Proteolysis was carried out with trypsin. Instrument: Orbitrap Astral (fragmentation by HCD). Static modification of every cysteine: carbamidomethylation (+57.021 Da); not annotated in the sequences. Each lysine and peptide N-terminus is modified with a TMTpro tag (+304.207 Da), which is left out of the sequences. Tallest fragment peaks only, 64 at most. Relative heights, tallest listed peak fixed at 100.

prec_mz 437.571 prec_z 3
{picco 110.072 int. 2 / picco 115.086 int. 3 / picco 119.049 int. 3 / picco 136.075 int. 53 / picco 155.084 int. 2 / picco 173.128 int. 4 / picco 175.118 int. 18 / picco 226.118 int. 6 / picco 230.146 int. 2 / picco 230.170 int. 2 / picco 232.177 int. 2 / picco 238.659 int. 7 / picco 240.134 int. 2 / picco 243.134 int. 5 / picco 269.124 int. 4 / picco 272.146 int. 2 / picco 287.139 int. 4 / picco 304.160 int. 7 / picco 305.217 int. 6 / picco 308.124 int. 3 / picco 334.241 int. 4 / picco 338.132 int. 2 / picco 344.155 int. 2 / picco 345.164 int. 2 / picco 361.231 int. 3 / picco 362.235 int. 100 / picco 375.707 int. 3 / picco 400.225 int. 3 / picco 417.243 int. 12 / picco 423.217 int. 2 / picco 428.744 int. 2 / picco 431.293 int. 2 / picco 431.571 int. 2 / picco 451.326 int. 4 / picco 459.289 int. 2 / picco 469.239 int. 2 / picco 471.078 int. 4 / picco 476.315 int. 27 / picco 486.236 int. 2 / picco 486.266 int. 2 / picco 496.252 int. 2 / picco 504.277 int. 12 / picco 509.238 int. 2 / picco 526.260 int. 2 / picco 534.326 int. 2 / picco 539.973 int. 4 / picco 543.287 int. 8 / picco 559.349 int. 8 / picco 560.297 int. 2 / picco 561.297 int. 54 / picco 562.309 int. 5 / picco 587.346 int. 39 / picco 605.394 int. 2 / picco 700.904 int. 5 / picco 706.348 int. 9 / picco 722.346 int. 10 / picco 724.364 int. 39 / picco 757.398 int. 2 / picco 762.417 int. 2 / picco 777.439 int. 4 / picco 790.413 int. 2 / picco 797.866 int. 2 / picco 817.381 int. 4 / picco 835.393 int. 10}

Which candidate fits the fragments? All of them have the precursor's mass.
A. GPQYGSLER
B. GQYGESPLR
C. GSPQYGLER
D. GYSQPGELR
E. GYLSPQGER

Option A, GPQYGSLER. b and y ions that find a matching peak: 9 for A, 2 for B, 4 for C, 3 for D and 3 for E.

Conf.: 0.99
Fragment annotation:
175.118  y1
304.160  y2
417.243  y3
504.277  y4
561.297  y5
724.364  y6
362.235  b1
459.289  b2
587.346  b3
287.139  y2-NH3
486.266  y4-H2O
543.287  y5-H2O
272.146  y5-H2O++
706.348  y6-H2O
835.393  y7-NH3
790.413  b5-NH3
334.241  a1
431.293  a2
559.349  a3
431.571  parent-H2O+++
226.118  int PQ
243.134  int LE
308.124  int YGS
136.075  immonium Y
305.217  tag ion